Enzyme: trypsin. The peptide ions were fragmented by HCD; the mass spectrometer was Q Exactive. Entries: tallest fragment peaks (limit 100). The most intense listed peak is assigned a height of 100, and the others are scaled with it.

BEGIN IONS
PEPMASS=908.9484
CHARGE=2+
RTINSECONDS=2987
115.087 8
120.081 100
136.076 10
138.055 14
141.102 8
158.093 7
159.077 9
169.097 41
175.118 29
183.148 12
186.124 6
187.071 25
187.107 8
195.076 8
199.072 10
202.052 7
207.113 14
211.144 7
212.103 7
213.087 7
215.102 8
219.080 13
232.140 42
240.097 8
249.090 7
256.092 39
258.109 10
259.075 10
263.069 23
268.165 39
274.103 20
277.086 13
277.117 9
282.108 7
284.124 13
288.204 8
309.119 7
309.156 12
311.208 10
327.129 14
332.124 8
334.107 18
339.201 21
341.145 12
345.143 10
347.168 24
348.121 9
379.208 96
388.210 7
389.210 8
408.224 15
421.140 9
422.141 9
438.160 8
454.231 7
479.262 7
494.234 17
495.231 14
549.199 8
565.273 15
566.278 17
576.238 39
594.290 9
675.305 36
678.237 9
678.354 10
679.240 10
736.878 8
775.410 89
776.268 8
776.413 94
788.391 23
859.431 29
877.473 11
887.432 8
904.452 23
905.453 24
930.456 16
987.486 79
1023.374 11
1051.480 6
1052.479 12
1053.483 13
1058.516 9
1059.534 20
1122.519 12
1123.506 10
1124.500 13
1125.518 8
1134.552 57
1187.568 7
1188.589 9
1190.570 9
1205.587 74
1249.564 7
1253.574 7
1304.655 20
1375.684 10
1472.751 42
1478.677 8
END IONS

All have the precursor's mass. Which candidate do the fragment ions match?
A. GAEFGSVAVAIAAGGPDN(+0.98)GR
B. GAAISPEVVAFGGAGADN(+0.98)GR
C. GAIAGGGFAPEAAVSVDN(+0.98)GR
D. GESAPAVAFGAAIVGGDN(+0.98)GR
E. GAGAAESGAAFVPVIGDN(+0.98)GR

GESAPAVAFGAAIVGGDN(+0.98)GR, listed as D. b and y ions matched: 5 for A, 3 for B, 3 for C, 19 for D and 3 for E.

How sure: 99%
Peak labels: 120.08 Imm-F; 141.10 internal AP-28; 158.09 y(1)-17; 159.08 a(2); 169.10 internal AP; 175.12 y(1); 187.07 b(2); 232.14 y(2); 256.09 b(3)-18; 268.17 internal PAV; 274.10 b(3); 327.13 b(4)-18; 339.20 internal APAV; 345.14 b(4); 347.17 y(3); 576.24 y(6); 594.29 b(7)-18; 675.31 y(7); 736.88 y(16)(2+); 788.39 y(8); 859.43 y(9); 887.43 b(10); 930.46 y(10); 987.49 y(11); 1134.55 y(12); 1187.57 y(13)-18; 1205.59 y(13); 1304.66 y(14); 1375.68 y(15); 1472.75 y(16)